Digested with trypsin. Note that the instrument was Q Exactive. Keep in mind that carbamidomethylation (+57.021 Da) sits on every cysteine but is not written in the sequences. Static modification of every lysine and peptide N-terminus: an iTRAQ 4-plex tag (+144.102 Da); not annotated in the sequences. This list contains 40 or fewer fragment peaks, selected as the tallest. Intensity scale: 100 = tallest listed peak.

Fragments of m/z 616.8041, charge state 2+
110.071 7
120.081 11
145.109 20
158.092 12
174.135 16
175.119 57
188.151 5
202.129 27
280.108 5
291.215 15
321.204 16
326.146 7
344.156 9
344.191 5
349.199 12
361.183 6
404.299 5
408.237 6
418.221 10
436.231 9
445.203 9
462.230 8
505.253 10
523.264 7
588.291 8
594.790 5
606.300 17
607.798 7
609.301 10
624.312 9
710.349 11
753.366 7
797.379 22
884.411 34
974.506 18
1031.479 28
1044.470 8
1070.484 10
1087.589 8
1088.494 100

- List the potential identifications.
  GFSSTFTGER (confidence 99%)

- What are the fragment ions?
  120.08 imm F, 145.11 whole tag, 158.09 y1-NH3, 174.14 a1, 175.12 y1, 202.13 b1, 321.20 a2, 344.16 y3-NH3, 349.20 b2, 361.18 y3, 408.24 a3, 418.22 b3-H2O, 436.23 b3, 445.20 y4-NH3, 462.23 y4, 505.25 b4-H2O, 523.26 b4, 606.30 b5-H2O, 607.80 p-H2O 2+, 609.30 y5, 624.31 b5, 710.35 y6, 753.37 b6-H2O, 797.38 y7, 884.41 y8, 1031.48 y9

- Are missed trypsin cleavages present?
  None.

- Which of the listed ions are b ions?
  b1, b2, b3, b4 and b5.

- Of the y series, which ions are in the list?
  y1, y3, y4, y5, y6, y7, y8 and y9.

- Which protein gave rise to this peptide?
  Corrinoid adenosyltransferase MMAB (Mmab, Q9D273), residues 60 to 69.